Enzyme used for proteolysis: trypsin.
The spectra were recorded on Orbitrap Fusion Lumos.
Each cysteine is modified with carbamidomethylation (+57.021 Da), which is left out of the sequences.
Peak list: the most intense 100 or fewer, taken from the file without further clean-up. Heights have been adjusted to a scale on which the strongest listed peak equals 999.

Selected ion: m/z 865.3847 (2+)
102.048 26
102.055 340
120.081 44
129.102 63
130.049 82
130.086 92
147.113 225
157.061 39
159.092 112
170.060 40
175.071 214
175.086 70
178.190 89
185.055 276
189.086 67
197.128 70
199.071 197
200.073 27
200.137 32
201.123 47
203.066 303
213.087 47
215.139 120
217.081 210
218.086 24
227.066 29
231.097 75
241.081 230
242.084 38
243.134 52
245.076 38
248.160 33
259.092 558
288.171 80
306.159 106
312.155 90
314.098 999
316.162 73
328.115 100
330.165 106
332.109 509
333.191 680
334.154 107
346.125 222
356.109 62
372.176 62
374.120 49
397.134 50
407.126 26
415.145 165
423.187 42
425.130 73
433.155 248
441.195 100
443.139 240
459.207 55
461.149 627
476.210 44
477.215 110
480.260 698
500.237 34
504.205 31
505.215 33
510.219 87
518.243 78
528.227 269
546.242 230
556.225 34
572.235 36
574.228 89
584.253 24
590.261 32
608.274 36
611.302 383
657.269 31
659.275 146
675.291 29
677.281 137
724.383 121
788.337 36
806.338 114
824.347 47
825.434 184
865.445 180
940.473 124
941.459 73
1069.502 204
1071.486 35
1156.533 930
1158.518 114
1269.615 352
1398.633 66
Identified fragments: 147.113 -> y1 +K, 333.191 -> y2 +W, 480.260 -> y3 +F, 611.302 -> y4 +M, 724.383 -> y5 +L, 825.434 -> y6 +T, 1069.502 -> y8 +ED, 1156.533 -> y9 +S, 1269.615 -> y10 +I, 203.066 -> b2 +DS, 332.109 -> b3 +E, 461.149 -> b4 +E, 574.228 -> b5 +I, 129.102 -> y1-H2O, 130.086 -> y1-NH3, 316.162 -> y2-NH3, 185.055 -> b2-H2O, 314.098 -> b3-H2O, 443.139 -> b4-H2O, 556.225 -> b5-H2O, 175.071 -> a2, 433.155 -> a4, 546.242 -> a5, 189.086 -> int(SE-CO), 197.128 -> int(TL-H2O), 199.071 -> int(SE-H2O), 201.123 -> int(IS), 215.139 -> int(TL), 217.081 -> int(SE), 227.066 -> int(ED-H2O), 231.097 -> int(EE-CO), 241.081 -> int(EE-H2O), 243.134 -> int(EI), 245.076 -> int(ED), 259.092 -> int(EE), 306.159 -> int(FW-CO), 312.155 -> int(EIS-H2O), 328.115 -> int(SEE-H2O), 330.165 -> int(EIS), 334.154 -> int(FW), 346.125 -> int(SEE), 372.176 -> int(EEI), 459.207 -> int(SEEI), 102.055 -> imm E, 120.081 -> imm F, 159.092 -> imm W, 200.073 -> int(SE-H2O) isotope, 218.086 -> int(SE) isotope, 242.084 -> int(EE-H2O) isotope
ID: DSEEISEDTLMFWK - 0.99
Molecular formula: C76H112N16O28S; Calculated monoisotopic mass: 1728.7553 Da; Error: -0.2 ppm; Share of listed intensity explained: 78%; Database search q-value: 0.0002; Neutral mass: 1728.755 Da